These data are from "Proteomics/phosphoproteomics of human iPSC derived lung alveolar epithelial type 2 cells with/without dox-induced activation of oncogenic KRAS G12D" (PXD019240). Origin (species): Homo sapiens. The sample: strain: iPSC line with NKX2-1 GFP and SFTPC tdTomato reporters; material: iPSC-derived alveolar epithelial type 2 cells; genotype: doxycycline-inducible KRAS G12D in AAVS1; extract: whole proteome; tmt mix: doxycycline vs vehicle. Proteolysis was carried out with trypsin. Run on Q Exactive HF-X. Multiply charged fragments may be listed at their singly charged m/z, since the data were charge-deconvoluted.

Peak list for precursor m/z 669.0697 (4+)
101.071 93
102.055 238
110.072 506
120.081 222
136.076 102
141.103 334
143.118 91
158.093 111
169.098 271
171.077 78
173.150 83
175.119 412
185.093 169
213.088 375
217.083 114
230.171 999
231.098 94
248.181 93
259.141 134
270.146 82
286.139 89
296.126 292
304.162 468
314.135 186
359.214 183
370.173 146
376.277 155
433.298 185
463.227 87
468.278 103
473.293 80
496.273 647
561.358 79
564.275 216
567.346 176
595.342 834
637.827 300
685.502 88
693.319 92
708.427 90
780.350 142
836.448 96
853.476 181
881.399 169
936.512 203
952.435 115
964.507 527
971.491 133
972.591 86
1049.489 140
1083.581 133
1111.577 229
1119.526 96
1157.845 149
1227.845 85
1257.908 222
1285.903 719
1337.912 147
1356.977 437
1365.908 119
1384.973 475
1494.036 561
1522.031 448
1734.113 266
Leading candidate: (+229.16)-EHVPSGQFPDTEAPATSETSNSR
Conf.: 0.99
Formula: C109[13C]4H174N31[15N]O43; Calculated monoisotopic mass: 2672.2517 Da; Mass error: -0.8 ppm; Explained intensity: 49%; Bonds covered: 14 of 22; Source protein: Starch-binding domain-containing protein 1 (STBD1, O95210); Location: 113-135; Measured neutral mass: 2672.250 Da; Order not shown by the fragments: P4-G6, P9-A13, S20-S22
What each peak is: y1 at 175.12 | y4 at 463.23 | y5 at 564.28 | y6 at 693.32 | y7 at 780.35 | y8 at 881.40 | y9 at 952.44 | y10 at 1049.49 | b1 at 359.21 | b2 at 496.27 | b3 at 595.34 | b6 at 836.45 | b7 at 964.51 | b8 at 1111.58 | y1-NH3 at 158.09 | a2 at 468.28 | a3 at 567.35 | a7 at 936.51 | a8 at 1083.58 | int PAT at 270.15 | int PDT-H2O at 296.13 | int PDT at 314.14 | int PSGQ at 370.17 | Imm-Q at 101.07 | Imm-E at 102.06 | Imm-H at 110.07 | Imm-F at 120.08 | intact tag at 230.17